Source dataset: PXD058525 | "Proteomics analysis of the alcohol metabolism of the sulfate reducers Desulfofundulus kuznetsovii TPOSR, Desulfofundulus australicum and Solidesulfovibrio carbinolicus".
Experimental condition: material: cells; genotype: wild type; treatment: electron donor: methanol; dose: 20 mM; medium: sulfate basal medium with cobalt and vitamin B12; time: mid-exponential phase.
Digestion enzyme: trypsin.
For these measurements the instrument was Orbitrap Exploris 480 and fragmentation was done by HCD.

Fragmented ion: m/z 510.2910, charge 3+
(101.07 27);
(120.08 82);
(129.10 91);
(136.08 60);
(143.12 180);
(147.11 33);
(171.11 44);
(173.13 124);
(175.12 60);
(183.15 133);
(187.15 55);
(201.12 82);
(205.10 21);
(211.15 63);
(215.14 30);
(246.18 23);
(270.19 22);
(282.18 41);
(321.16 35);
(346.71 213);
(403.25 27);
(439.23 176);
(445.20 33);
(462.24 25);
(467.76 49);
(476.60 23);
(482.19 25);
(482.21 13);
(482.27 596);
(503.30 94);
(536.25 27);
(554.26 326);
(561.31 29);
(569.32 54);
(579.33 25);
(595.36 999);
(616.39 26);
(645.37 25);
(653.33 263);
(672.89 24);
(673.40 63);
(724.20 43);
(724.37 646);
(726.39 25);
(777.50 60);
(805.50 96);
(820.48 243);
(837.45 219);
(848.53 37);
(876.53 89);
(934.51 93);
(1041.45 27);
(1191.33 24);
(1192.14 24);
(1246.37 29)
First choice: RLPDLPIAVDTYR
Reliability: 0.99
Modifications: none; Elemental formula: C69H113N19O20; Mass error: +6.7 ppm; Share of listed intensity explained: 75%; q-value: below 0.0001; Protein match: Dihydropteroate synthase (folP, A0A4P6HL65); Residues: 112-124; Order not fixed by the main ion series: R1-D4, T11-Y12
Labelled peaks:
595.36 → b5
724.37 → y6
482.27 → b4
554.26 → y4
653.33 → y5
837.45 → y7
346.71 → b6 2+
143.12 → internal-AV-CO
439.23 → y3
183.15 → internal-LP-CO
805.50 → b7
934.51 → y8
876.53 → b8
211.15 → internal-LP
777.50 → a7
136.08 → imm Y
175.12 → y1
467.76 → y8 2+
171.11 → internal-AV
282.18 → internal-PIA
321.16 → y2-NH3
403.25 → b7 2+
536.25 → y4-H2O